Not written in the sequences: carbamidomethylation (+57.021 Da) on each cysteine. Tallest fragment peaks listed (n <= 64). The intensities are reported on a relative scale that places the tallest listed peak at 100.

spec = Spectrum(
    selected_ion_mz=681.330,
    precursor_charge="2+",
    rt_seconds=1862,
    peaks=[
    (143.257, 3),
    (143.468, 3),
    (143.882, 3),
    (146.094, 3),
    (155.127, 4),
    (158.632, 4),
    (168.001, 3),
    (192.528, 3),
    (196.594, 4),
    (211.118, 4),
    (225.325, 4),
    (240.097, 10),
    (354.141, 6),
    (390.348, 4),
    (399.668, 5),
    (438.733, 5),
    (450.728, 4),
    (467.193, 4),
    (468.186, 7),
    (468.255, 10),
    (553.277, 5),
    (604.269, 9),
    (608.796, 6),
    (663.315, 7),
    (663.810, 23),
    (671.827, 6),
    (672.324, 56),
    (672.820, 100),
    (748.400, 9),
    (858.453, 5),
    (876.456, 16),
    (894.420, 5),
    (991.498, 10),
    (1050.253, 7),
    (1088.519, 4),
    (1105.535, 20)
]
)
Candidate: QQNDQNR[Label:13C(6)15N(4)]PSEK[Label:13C(6)15N(2)]
Match confidence: firm, 99%
Chemical formula: C40[13C]12H86N14[15N]6O22 | Theoretical neutral mass: 1360.6450 Da | Source protein: Nuclear speckle splicing regulatory protein 1 (NSRP1, Q9H0G5) | Position in protein: 397-407 | Observed mass: 1360.645 Da
Annotation:
| m/z | ion |
|---|---|
| 155.127 | y1 |
| 240.097 | b2-NH3 |
| 354.141 | b3-NH3 |
| 438.733 | y7++ |
| 468.186 | b4-H2O |
| 468.255 | y4 |
| 553.277 | y9++ |
| 604.269 | b10++ |
| 608.796 | y10-NH3++ |
| 672.324 | precursor-H2O++ |
| 672.820 | precursor-NH3++ |
| 748.400 | y6 |
| 858.453 | y7-H2O |
| 876.456 | y7 |
| 894.420 | b7 |
| 991.498 | y8 |
| 1088.519 | y9-NH3 |
| 1105.535 | y9 |

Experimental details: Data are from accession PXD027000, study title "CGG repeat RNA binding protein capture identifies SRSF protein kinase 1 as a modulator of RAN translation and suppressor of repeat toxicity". Origin (species): Homo sapiens. Experimental condition: strain: HEK293T; material: cells; extract: FLAG pull-down of PP7-tagged RNA. Proteins were subjected to digestion with trypsin. Instrument: Orbitrap Fusion, HCD.